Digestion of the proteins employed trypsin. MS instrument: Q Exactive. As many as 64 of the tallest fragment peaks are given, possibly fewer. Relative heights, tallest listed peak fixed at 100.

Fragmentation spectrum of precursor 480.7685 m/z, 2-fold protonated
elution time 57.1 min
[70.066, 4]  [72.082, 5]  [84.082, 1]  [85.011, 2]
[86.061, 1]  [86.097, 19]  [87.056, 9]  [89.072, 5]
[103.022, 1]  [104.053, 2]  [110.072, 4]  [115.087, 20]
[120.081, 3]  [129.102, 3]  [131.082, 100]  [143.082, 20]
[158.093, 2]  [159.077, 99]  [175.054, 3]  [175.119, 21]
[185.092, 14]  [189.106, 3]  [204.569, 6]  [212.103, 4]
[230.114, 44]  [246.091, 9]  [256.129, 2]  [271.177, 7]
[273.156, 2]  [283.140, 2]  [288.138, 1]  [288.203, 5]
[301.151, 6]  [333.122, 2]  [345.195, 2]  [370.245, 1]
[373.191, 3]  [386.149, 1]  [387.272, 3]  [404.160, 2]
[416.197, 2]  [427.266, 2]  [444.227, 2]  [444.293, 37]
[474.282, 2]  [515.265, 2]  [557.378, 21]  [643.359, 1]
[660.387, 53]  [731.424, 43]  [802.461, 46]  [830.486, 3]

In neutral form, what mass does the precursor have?
959.522 Da, obtained as 2 × (m/z − 1.00728).

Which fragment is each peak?
y1 +R at 175.119, y2 +I at 288.203, y3 +V at 387.272, y4 +G at 444.293, y5 +L at 557.378, y6 +C at 660.387, y7 +A at 731.424, y8 +A at 802.461, b2 +SA at 159.077, b3 +A at 230.114, b4 +A at 301.151, b5 +C at 404.160, y1-NH3 at 158.093, y2-NH3 at 271.177, y3-NH3 at 370.245, y4-NH3 at 427.266, y6-NH3 at 643.359, b3-H2O at 212.103, b4-H2O at 283.140, b5-H2O at 386.149, a2 at 131.082, a4 at 273.156, AA-CO internal at 115.087, AA internal at 143.082, AC internal at 175.054, AAC internal at 246.091, ACL internal at 288.138, CLGV internal at 373.191, Imm-V at 72.082, Imm-L/I at 86.097

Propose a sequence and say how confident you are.
SAAACLGVIR
P(correct): 0.99
Close rivals: none found

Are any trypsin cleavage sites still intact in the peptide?
None were missed.

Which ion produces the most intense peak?
The ion observed at m/z 131.082 is a2. It represents the first 2 residues (SA), charge 1+, minus CO.

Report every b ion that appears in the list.
b2, b3, b4 and b5.

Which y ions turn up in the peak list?
y1, y2, y3, y4, y5, y6, y7 and y8.